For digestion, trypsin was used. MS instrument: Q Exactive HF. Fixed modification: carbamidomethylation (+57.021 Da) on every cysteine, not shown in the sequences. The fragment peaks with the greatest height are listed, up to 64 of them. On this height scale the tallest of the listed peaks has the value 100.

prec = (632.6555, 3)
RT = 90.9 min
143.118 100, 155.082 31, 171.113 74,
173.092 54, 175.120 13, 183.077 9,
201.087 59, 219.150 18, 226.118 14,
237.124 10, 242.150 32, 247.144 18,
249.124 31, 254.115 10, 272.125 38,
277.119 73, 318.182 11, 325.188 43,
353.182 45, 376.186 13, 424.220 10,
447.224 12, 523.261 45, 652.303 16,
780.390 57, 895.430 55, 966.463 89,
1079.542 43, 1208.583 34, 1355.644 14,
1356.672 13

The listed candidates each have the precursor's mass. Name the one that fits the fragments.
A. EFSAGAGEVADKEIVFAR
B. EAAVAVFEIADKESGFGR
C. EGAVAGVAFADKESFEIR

Option B, EAAVAVFEIADKESGFGR. The b and y ions that match come to 2 for A, 11 for B and 2 for C.

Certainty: almost certain, 99%
Ions assigned: {"internal AV-CO": 143.12, "y9": 966.46, "internal AV": 171.11, "internal FE": 277.12, "b2": 201.09, "y7": 780.39, "y8": 895.43, "a2": 173.09, "b4-H2O": 353.18, "y5": 523.26, "y10": 1079.54, "b3": 272.13, "y11": 1208.58, "internal AAV": 242.15, "internal FE-CO": 249.12, "internal VF-CO": 219.15, "internal VF": 247.14, "y6": 652.30, "y12": 1355.64, "y1": 175.12, "b13-NH3": 1356.67, "internal VFE": 376.19, "internal AVFE": 447.22, "internal AVF": 318.18, "b5-H2O": 424.22, "b3-H2O": 254.12, "b2-H2O": 183.08}